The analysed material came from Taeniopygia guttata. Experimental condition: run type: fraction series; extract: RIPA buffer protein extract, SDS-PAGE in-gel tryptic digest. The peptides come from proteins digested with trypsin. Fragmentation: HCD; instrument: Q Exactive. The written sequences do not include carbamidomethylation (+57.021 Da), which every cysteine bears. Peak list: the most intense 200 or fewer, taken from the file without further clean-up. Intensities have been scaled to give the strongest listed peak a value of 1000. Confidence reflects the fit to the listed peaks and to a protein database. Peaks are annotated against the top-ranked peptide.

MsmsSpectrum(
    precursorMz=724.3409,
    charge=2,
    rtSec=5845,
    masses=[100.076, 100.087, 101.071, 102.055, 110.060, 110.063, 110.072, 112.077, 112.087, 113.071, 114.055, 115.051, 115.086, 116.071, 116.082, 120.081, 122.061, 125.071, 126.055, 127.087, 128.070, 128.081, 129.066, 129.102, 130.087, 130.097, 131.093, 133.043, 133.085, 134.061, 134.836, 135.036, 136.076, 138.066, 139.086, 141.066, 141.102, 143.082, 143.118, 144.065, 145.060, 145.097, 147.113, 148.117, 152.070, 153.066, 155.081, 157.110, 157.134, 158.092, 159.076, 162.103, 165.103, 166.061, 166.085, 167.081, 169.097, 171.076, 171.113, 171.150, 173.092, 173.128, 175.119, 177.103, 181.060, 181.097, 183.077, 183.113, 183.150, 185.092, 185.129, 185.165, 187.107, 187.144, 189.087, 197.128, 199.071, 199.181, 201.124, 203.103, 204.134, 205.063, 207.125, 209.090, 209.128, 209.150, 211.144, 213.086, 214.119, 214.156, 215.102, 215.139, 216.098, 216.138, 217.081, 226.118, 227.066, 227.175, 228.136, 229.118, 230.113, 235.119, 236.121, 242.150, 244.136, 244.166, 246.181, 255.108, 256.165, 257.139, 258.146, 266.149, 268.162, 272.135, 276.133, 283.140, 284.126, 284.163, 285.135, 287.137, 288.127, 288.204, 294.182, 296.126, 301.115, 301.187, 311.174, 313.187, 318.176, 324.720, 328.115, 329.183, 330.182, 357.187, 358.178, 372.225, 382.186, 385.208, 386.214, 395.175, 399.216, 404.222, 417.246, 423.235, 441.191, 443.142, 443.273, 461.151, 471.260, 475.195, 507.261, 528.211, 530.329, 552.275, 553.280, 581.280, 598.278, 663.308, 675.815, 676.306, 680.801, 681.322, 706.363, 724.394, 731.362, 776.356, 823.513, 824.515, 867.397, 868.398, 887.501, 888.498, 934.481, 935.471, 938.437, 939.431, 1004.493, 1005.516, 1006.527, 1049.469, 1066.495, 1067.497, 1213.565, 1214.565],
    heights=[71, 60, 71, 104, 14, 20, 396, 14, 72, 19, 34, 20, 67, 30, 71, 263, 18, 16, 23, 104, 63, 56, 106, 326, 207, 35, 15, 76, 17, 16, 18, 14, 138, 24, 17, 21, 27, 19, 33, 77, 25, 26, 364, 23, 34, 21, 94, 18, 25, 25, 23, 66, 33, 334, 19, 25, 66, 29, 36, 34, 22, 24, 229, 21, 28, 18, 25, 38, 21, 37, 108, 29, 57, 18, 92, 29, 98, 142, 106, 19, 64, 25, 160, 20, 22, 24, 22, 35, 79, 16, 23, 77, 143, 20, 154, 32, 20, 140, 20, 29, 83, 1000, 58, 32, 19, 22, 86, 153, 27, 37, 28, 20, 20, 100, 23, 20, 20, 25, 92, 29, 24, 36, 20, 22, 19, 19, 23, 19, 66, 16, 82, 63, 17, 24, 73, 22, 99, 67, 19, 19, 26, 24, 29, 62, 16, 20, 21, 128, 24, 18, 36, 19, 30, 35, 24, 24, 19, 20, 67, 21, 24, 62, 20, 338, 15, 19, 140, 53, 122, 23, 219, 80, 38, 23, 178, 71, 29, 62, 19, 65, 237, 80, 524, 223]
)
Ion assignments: 235.119 [b2], 1213.565 [y9], 110.072 [immonium H], 120.081 [immonium F], 1066.495 [y8], 175.119 [y1], 1214.565 [y9 M+1], 938.437 [y7], 207.125 [a2], 867.397 [y6], 102.055 [immonium E], 382.186 [b3], 1067.497 [y8 M+1], 112.087 [immonium R-NH3], 939.431 [y7 M+1], 101.071 [immonium Q], 675.815 [y10 2+], 1049.469 [y8-NH3], 681.322 [y5], 423.235 [y3], 236.121 [b2 M+1], 552.275 [y4], 158.092 [y1-NH3], 581.280 [b5], 553.280 [y4 M+1], 868.398 [y6 M+1], 663.308 [y5-H2O], 598.278 [y9-H2O 2+], 157.110 [y1-H2O]
Peptide candidates:
- PHFQAWEEFTR [very strong, 99%]
Modifications: none | Elemental formula: C68H90N18O18 | Precursor error: -0.6 ppm | Matched intensity: 35% | Bonds covered: 9 of 10 | From protein: Epoxide hydrolase 1 (SRP9, A0A674GM53) | Position in protein: 228-238 | Observed mass: 1446.667 Da | Cleavage: one end was not made by the enzyme | Order not fixed by the main ion series: F9-T10